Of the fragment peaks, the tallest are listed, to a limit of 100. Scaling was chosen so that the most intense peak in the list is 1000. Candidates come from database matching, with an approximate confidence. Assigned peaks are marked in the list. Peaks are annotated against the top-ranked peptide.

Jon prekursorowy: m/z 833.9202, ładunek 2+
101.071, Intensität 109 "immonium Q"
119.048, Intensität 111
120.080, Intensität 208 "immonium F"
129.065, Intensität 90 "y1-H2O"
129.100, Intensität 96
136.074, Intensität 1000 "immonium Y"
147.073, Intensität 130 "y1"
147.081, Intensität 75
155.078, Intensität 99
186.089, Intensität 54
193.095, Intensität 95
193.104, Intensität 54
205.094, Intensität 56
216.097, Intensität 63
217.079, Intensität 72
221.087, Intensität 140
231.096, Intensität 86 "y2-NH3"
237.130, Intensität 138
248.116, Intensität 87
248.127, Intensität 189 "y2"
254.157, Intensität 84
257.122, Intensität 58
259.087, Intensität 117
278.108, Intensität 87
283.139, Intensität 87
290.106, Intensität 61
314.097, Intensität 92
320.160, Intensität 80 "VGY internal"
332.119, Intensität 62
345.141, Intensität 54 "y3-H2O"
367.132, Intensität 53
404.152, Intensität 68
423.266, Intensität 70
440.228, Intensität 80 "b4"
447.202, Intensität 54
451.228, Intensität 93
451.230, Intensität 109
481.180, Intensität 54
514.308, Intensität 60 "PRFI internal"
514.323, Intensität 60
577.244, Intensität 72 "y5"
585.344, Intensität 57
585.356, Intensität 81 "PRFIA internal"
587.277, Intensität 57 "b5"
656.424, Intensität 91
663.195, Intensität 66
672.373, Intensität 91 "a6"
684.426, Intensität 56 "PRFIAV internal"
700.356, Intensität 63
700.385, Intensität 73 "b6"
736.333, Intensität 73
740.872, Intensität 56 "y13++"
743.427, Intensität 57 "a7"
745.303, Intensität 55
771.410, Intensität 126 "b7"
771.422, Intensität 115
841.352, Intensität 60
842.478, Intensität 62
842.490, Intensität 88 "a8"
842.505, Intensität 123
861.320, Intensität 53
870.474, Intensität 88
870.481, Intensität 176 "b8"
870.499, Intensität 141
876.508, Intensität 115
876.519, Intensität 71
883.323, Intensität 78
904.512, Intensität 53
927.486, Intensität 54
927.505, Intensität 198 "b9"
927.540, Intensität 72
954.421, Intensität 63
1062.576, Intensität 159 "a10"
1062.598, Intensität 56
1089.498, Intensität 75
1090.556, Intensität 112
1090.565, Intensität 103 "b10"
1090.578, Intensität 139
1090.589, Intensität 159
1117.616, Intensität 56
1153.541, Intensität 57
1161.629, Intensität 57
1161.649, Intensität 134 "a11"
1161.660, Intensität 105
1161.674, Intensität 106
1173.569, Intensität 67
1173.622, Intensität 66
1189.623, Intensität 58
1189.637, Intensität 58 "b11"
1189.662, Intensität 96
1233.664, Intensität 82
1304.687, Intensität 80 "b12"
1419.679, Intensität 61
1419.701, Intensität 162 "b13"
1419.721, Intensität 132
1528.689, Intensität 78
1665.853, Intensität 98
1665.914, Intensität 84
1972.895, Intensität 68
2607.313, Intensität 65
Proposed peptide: GEPRFIAVGYVDDTQ (99%)
Formula: C74H111N19O25
Calculated mass: 1665.7999 Da
Precursor error: +15.6 ppm
Cleavages seen: 12 of 14
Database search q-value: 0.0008
Protein's organism: Homo sapiens
Observed mass: 1665.826 Da

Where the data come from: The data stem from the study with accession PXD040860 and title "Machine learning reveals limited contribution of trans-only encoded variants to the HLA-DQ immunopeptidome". The biological source of the sample is Homo sapiens. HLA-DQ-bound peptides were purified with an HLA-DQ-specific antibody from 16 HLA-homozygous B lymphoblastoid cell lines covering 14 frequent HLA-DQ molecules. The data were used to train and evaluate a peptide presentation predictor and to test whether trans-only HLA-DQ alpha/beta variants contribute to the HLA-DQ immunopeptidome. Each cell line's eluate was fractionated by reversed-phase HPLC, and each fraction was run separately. Experimental condition: run type: fraction series; strain: IHW09061; material: HLA-homozygous B lymphoblastoid cells; medium: RPMI with 15% fetal bovine serum and sodium pyruvate; extract: HLA-DQ-bound peptides (SPVL3 antibody affinity eluate); fraction: RP-HPLC fraction 22. Undigested sample; no protease applied. Instrument of acquisition: TripleTOF 5600.